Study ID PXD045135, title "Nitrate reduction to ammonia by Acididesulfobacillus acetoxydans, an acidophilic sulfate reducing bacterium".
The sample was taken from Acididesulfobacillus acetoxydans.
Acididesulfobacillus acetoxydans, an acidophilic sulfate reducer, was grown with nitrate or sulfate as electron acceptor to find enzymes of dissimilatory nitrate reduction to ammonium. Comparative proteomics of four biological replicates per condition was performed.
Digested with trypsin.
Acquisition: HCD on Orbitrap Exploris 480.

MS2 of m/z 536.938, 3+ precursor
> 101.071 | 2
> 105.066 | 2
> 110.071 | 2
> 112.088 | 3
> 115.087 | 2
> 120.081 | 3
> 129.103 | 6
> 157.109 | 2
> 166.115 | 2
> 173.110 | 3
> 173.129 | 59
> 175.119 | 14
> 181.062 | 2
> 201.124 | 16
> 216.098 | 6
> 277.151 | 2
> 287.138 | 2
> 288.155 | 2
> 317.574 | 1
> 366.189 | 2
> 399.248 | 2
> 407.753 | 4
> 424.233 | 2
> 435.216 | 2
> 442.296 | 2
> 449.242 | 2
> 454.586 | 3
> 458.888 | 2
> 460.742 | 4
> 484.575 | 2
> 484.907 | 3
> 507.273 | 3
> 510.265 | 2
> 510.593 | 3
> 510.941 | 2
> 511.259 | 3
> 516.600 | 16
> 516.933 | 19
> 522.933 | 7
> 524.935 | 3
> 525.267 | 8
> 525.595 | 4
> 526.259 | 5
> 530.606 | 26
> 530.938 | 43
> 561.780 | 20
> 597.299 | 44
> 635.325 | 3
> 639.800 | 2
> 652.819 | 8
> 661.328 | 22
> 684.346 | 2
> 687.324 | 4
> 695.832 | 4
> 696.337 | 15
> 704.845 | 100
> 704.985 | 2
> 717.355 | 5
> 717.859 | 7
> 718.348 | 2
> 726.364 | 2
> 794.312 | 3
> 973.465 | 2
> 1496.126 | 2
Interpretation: SLSQAAMREQAFNR, 99%
Modified residues: none; Monoisotopic mass: 1607.7838 Da; Taxon: Acididesulfobacillus acetoxydans; Precursor neutral mass: 1607.792 Da
Labelled peaks: 704.845 y12++, 173.129 a2, 597.299 y10++, 530.938 prec-H2O+++, 661.328 y11++, 561.780 y9++, 201.124 b2, 696.337 y12-NH3++, 175.119 y1, 652.819 y11-NH3++, 216.098 int SQ, 526.259 y8++, 695.832 y12-H2O++, 460.742 y7++, 635.325 y5, 120.081 imm(F), 507.273 y4, 112.088 imm(R-NH3), 288.155 b3, 101.071 imm(Q), 287.138 int SQA, 157.109 y1-H2O